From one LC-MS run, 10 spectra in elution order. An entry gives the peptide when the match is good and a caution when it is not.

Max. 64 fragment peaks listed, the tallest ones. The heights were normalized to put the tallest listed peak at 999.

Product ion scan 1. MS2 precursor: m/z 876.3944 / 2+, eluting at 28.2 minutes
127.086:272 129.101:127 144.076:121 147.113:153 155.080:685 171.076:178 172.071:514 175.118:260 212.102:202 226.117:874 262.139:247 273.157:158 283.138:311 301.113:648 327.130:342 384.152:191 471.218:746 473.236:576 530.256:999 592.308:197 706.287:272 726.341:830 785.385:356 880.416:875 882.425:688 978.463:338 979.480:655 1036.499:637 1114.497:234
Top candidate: unknown

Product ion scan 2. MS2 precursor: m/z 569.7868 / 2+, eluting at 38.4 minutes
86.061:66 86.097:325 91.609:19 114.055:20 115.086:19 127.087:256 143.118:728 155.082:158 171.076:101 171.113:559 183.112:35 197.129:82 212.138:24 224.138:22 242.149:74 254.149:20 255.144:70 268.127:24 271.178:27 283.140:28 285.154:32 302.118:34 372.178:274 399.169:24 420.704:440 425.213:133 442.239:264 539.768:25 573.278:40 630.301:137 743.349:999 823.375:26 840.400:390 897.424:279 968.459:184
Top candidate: GLAGPP(+15.99)GMP(+15.99)GPR
Match probability: 70%
Competing matches: something unlisted (prob. 30%)
Interpreted peaks:
| m/z | ion |
|---|---|
| 743.35 | y7 |
| 143.12 | a2 |
| 171.11 | b2 |
| 420.70 | y8++ |
| 840.40 | y8 |
| 86.10 | immonium L/I |
| 897.42 | y9 |
| 372.18 | y7++ |
| 442.24 | y4 |
| 127.09 | internal GP-CO |
| 968.46 | y10 |
| 155.08 | internal GP |
| 630.30 | y6 |
| 425.21 | y4-NH3 |
| 171.08 | internal P(+15.99)G |
| 242.15 | b3 |
| 255.14 | y2-NH3 |
| 573.28 | y5 |
| 302.12 | internal P(+15.99)GM |
| 823.38 | y8-NH3 |
| 399.17 | internal PP(+15.99)GM |
| 268.13 | internal GPP(+15.99) |
| 224.14 | b3-H2O |

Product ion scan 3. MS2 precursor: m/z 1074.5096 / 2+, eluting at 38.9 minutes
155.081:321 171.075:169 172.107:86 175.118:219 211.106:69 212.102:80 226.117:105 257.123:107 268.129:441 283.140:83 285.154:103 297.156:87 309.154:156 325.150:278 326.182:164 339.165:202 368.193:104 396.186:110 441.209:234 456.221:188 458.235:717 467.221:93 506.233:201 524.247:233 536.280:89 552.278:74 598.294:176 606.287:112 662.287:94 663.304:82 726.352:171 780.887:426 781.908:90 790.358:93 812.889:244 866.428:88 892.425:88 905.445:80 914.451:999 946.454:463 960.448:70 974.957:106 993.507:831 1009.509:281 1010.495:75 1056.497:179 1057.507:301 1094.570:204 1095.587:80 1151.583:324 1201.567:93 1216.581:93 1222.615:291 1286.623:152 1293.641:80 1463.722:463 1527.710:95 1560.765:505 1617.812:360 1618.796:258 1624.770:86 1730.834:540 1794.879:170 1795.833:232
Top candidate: GAAGPP(+15.99)GPP(+15.99)GAAGTPGLQGM(+15.99)PGER
Match probability: 65%
Competing matches: something unlisted (prob. 35%)
Interpreted peaks:
| m/z | ion |
|---|---|
| 914.45 | y20-CH4SO++ |
| 993.51 | y10-CH4SO |
| 458.24 | y4 |
| 1730.83 | y19-CH4SO |
| 1560.77 | y17-CH4SO |
| 946.45 | y20++ |
| 1463.72 | y16-CH4SO |
| 268.13 | internal GPP(+15.99) |
| 780.89 | y17-CH4SO++ |
| 1151.58 | y12-CH4SO |
| 1057.51 | y10 |
| 1222.62 | y13-CH4SO |
| 325.15 | internal GPP(+15.99)G |
| 812.89 | y17++ |
| 441.21 | y4-NH3 |
| 524.25 | b7 |
| 175.12 | y1 |
| 339.17 | internal AGPP(+15.99) |
| 506.23 | b7-H2O |
| 598.29 | y6-CH4SO |
| 726.35 | y7-CH4SO |
| 1794.88 | y19 |
| 1286.62 | y13 |
| 257.12 | b4 |
| 974.96 | y21++ |
| 226.12 | internal AGP |
| 1527.71 | y16 |
| 662.29 | y6 |
| 467.22 | b6 |
| 790.36 | y7 |
| 297.16 | internal AAGP |
| 172.11 | a3 |
| 1624.77 | y17 |
| 1010.50 | y22++ |
| 960.45 | y9 |

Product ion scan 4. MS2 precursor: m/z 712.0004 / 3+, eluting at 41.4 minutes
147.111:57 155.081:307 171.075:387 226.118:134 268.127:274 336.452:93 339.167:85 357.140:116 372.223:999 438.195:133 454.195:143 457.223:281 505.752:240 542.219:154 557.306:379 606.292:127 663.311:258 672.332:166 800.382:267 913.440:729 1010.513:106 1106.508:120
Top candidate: GEP(+15.99)GPP(+15.99)GPAGFAGPP(+15.99)GADGQPGAK
Match probability: 35%
Competing matches: something unlisted (prob. 65%)
Interpreted peaks:
| m/z | ion |
|---|---|
| 372.22 | y4 |
| 913.44 | y10 |
| 171.08 | internal P(+15.99)G |
| 557.31 | y6 |
| 155.08 | internal GP |
| 457.22 | y10++ |
| 268.13 | internal P(+15.99)GP |
| 800.38 | y9 |
| 663.31 | y15-NH3++ |
| 505.75 | y11++ |
| 672.33 | y7 |
| 542.22 | internal P(+15.99)GADGQ |
| 454.20 | b5 |
| 226.12 | internal QP |
| 1106.51 | b13-H2O |
| 357.14 | b4 |
| 339.17 | internal P(+15.99)GPA |
| 147.11 | y1 |

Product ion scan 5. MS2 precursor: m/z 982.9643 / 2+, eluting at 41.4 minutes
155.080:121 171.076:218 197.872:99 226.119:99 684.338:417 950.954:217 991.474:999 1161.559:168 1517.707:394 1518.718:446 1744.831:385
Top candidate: GVSGFP(+15.99)GADGIP(+15.99)GHP(+15.99)GQGGPR
Match probability: 35%
Competing matches: something unlisted (prob. 65%)
Interpreted peaks:
| m/z | ion |
|---|---|
| 991.47 | y10 |
| 1518.72 | y16 iso1 |
| 684.34 | y7 |
| 1517.71 | y16 |
| 171.08 | internal P(+15.99)G |
| 1161.56 | y12 |
| 155.08 | internal GP |
| 226.12 | b3-H2O |

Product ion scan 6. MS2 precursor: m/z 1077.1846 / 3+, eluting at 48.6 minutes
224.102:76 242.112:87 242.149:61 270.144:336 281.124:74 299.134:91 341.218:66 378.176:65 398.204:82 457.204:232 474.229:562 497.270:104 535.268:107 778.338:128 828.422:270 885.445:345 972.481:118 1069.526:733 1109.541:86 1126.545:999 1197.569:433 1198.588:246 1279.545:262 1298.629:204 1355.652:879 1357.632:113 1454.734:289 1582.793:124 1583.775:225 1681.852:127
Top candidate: no peptide assigned

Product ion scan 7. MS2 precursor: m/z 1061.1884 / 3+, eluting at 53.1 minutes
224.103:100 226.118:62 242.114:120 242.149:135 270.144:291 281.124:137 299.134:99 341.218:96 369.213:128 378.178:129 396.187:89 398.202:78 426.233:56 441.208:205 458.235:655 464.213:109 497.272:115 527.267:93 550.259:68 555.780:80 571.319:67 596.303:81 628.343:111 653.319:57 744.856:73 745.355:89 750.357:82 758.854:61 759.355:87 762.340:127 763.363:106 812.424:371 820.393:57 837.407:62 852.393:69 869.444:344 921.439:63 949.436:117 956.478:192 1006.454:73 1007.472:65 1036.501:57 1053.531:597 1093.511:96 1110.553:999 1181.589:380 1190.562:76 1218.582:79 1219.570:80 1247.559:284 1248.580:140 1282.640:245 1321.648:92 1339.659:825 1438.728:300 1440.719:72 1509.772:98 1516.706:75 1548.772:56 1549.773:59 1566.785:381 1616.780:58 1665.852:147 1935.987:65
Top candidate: GPSGPPGPDGNKGEP(+15.99)GVVGAVGTAGPSGPSGLPGER
Match probability: 70%
Competing matches: something unlisted (prob. 30%)
Interpreted peaks:
| m/z | ion |
|---|---|
| 1110.55 | y12 |
| 1339.66 | y15 |
| 458.24 | y4 |
| 1053.53 | y11 |
| 1566.79 | y18 |
| 1181.59 | y13 |
| 812.42 | y8 |
| 869.44 | y9 |
| 1438.73 | y16 |
| 270.14 | internal P(+15.99)GV |
| 1247.56 | b14 |
| 1282.64 | y14 |
| 441.21 | y4-NH3 |
| 956.48 | y10 |
| 1665.85 | y19 |
| 281.12 | b4-H2O |
| 378.18 | b5-H2O |
| 369.21 | internal P(+15.99)GVV |
| 762.34 | b9 |
| 242.11 | b3 |
| 497.27 | internal P(+15.99)GVVGA |
| 628.34 | y6 |
| 464.21 | internal PPGPD |
| 224.10 | b3-H2O |
| 299.13 | b4 |
| 1509.77 | y17 |
| 527.27 | y11++ |
| 1321.65 | y15-H2O |
| 396.19 | b5 |
| 759.36 | b17++ iso1 |
| 1219.57 | a14 |
| 555.78 | y12++ |
| 398.20 | y8-NH3++ |
| 1516.71 | b17 |
| 550.26 | b7 |
| 571.32 | y5 |
| 226.12 | internal AGP |
| 758.85 | b17++ |
| 1549.77 | y18-H2O iso1 |
| 1036.50 | b24++ |
| 1548.77 | y18-H2O |
| 426.23 | internal P(+15.99)GVVG |

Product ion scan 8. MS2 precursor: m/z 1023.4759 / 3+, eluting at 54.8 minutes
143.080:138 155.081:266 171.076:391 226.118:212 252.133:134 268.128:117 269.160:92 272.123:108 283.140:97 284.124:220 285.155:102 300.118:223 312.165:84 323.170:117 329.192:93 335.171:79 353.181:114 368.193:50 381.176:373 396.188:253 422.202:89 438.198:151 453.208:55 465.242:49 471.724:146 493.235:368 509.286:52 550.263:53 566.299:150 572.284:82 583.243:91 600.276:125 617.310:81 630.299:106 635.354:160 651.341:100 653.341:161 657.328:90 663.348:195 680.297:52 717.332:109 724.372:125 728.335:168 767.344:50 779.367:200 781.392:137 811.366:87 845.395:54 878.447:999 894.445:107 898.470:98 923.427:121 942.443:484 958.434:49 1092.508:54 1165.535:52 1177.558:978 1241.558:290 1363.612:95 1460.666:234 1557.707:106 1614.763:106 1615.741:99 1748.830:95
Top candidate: GLP(+15.99)GPPGAP(+15.99)GPQGFQGPPGEP(+15.99)GEPGASGPM(+15.99)GPR
Match probability: 20%
Competing matches: GLP(+15.99)GPPGAP(+15.99)GPQGFQGPPGEP(+15.99)GEPGASGP(+15.99)MGPR (prob. 15%); something unlisted (prob. 65%)
Interpreted peaks for the leading candidate:
| m/z | ion |
|---|---|
| 878.45 | y10-CH4SO |
| 1177.56 | y13-CH4SO |
| 942.44 | y10 |
| 1241.56 | y13 |
| 1460.67 | y16-CH4SO |
| 779.37 | y17-CH4SO++ |
| 663.35 | b8 |
| 635.35 | a8 |
| 566.30 | y6-CH4SO |
| 471.72 | y10++ |
| 781.39 | y9-CH4SO |
| 724.37 | y8-CH4SO |
| 323.17 | b4-H2O |
| 717.33 | y7 |
| 630.30 | y6 |
| 1363.61 | y15-CH4SO |
| 329.19 | y3 |
| 811.37 | y17++ |
| 312.17 | y3-NH3 |
| 845.40 | y9 |

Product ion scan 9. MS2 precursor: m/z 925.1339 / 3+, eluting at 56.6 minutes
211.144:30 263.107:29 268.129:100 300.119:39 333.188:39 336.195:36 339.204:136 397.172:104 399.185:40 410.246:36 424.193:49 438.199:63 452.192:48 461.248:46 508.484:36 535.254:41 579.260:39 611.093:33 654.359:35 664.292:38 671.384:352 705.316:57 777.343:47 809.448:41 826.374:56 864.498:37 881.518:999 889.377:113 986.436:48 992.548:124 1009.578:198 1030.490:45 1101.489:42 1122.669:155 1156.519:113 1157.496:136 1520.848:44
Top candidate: GEAGHP(+15.99)GPP(+15.99)GPP(+15.99)GPP(+15.99)GEVIQPLPIQASR
Match probability: 35%
Competing matches: something unlisted (prob. 65%)
Interpreted peaks:
| m/z | ion |
|---|---|
| 881.52 | y8 |
| 671.38 | y6 |
| 1009.58 | y9 |
| 1122.67 | y10 |
| 339.20 | internal IQP |
| 992.55 | y9-NH3 |
| 1156.52 | b13 |
| 889.38 | b10 |
| 397.17 | internal PP(+15.99)GE |
| 268.13 | internal P(+15.99)GP |
| 438.20 | internal P(+15.99)GPP(+15.99)G |
| 826.37 | b18++ |
| 424.19 | a5 |
| 986.44 | b11 |
| 452.19 | b5 |
| 461.25 | y4 |
| 1520.85 | y14 |
| 535.25 | internal P(+15.99)GPP(+15.99)GP |
| 809.45 | y15++ |
| 399.19 | internal P(+15.99)GEV |
| 333.19 | y3 |
| 300.12 | internal P(+15.99)GE |
| 864.50 | y8-NH3 |
| 336.20 | y6++ |
| 654.36 | y6-NH3 |
| 211.14 | internal PL |

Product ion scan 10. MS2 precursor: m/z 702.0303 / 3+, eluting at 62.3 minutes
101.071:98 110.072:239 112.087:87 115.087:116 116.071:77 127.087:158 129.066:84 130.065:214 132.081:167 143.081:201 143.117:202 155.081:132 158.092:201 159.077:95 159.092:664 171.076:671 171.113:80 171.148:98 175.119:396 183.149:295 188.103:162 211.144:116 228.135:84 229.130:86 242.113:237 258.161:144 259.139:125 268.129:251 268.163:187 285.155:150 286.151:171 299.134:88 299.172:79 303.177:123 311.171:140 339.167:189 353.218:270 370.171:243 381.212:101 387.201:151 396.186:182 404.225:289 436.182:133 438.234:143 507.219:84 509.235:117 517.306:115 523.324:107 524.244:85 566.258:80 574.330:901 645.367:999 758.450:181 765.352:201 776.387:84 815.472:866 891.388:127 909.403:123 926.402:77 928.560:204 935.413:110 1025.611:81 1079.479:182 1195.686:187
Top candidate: GSPGAQGP(+15.99)P(+15.99)GAP(+15.99)GPLGIAGITGAR
Match probability: 35%
Competing matches: something unlisted (prob. 65%)
Interpreted peaks:
| m/z | ion |
|---|---|
| 645.37 | y7 |
| 574.33 | y6 |
| 815.47 | y9 |
| 171.08 | internal GP(+15.99) |
| 175.12 | y1 |
| 183.15 | internal PL-CO |
| 404.23 | y4 |
| 268.13 | internal P(+15.99)GP |
| 370.17 | b5 |
| 242.11 | b3 |
| 928.56 | y10 |
| 143.12 | internal LG-CO |
| 143.08 | internal GP(+15.99)-CO |
| 158.09 | y1-NH3 |
| 339.17 | internal AP(+15.99)GP |
| 1195.69 | y13 |
| 268.16 | internal GPL |
| 1079.48 | b13 |
| 758.45 | y8 |
| 286.15 | y3-NH3 |
| 127.09 | internal PG-CO |
| 387.20 | y4-NH3 |
| 438.23 | internal P(+15.99)GPLG |
| 155.08 | internal PG |
| 891.39 | b11-H2O |
| 303.18 | y3 |
| 909.40 | b11 |
| 509.24 | internal P(+15.99)GAP(+15.99)GP |
| 211.14 | internal PL |
| 517.31 | y5 |
| 381.21 | internal P(+15.99)GPL |
| 101.07 | immonium Q |
| 159.08 | internal TG |
| 299.13 | b4 |
| 112.09 | immonium R-NH3 |
| 229.13 | y2-NH3 |
| 524.24 | internal PGAQGP(+15.99) |
| 129.07 | internal GA |
| 1025.61 | y11 |
| 171.11 | internal LG |
| 299.17 | internal GIAG |

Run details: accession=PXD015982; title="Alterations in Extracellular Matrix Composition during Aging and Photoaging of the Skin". The sample material stems from Homo sapiens. The study examines how intrinsic aging and photoaging change the proteomic composition of the human dermal extracellular matrix. Skin from six donors in two groups (likely young and aged) was sampled at the hip, the inner arm (sun-protected) and the forearm (sun-exposed). Each sample was split into sequential cellular, soluble ECM and insoluble ECM fractions, which were analysed separately. The sample: material: skin, forearm (sun-exposed); extract: insoluble ECM fraction (CNBr digest). The peptides result from digestion with trypsin. Instrument: LTQ Orbitrap Velos.